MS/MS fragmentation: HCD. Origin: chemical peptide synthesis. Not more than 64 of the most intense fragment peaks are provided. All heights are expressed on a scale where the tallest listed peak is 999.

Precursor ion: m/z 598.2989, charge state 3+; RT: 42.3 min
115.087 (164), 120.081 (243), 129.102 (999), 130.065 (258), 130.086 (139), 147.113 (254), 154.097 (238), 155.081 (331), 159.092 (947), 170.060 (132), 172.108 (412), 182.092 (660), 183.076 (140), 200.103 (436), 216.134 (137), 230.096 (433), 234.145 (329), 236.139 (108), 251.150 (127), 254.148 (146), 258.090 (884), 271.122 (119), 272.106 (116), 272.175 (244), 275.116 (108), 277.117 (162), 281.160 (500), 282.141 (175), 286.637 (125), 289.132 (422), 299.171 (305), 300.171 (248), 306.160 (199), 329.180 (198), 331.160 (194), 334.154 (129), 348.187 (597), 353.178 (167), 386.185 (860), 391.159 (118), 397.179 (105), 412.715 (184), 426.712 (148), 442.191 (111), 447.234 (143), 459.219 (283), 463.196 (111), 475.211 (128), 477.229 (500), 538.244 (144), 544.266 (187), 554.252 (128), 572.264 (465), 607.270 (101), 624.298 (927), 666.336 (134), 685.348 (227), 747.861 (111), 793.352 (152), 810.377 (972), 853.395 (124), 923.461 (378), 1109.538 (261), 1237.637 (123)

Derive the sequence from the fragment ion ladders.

The precursor is at m/z 598.2989, its charge is 3+, and its neutral mass is 1791.875 Da.

From a start of water plus a proton (19.018), the y ions read from the C-terminal end:
y1 147.113: +128.095 = K
y2 234.145: +87.032 = S
y3 348.187: +114.042 = N
y4 477.229: +129.042 = E
y5 624.298: +147.069 = F
y6 810.377: +186.079 = W
y7 923.461: +113.084 = L/I
y8 1109.538: +186.077 = W
y9 1237.637: +128.099 = K
Taking the last y ion from MH+ leaves 555.25 = a gap (residues unknown)

b series, read from the N-terminus, starting from a proton (1.007):
b2 200.103: +199.096 = a gap that could be A + Q
b3 299.171: +99.068 = V

Given the precursor mass, the b ion at 299.171 and the y ion at 1237.637 break bonds that are 257.08 apart: a gap that could be C(+57.02) + P, or E + Q

Result: {199.096}V{257.08}KWLWFENSK, incomplete where a mass is shown. I and L are not distinguished.

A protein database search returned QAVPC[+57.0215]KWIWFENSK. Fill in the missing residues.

The gap of 199.096 is QA, calculated 199.096.
The gap of 257.08 is PC[+57.0215], calculated 257.083.
Peptide mass: 1791.877 Da (calculated).

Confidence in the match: 0.99
Peak labels: imm F = 120.081, y1-H2O = 129.102, y1-NH3 = 130.086, y1 = 147.113, imm W = 159.092, a2 = 172.108, b2-H2O = 182.092, b2-NH3 = 183.076, b2 = 200.103, y2-H2O = 216.134, int. PC[+57.0215]-CO = 230.096, y2 = 234.145, int. PC[+57.0215] = 258.090, int. WI-CO = 272.175, int. FE = 277.117, b3-H2O = 281.160, b3-NH3 = 282.141, int. C[+57.0215]K = 289.132, b3 = 299.171, int. WI = 300.171, int. WF-CO = 306.160, y3-NH3 = 331.160, int. WF = 334.154, y3 = 348.187, int. PC[+57.0215]K = 386.185, int. FEN = 391.159, y6-NH3^2 = 397.179, b7-H2O^2 = 426.712, y4-H2O = 459.219, int. WFE = 463.196, int. C[+57.0215]KW = 475.211, y4 = 477.229, b5-H2O = 538.244, int. PC[+57.0215]KW = 572.264, y5-NH3 = 607.270, y5 = 624.298, b6-H2O = 666.336, int. PC[+57.0215]KWI = 685.348, y11^2 = 747.861, y6-NH3 = 793.352, y6 = 810.377, b7-NH3 = 853.395, y7 = 923.461, y8 = 1109.538, y9 = 1237.637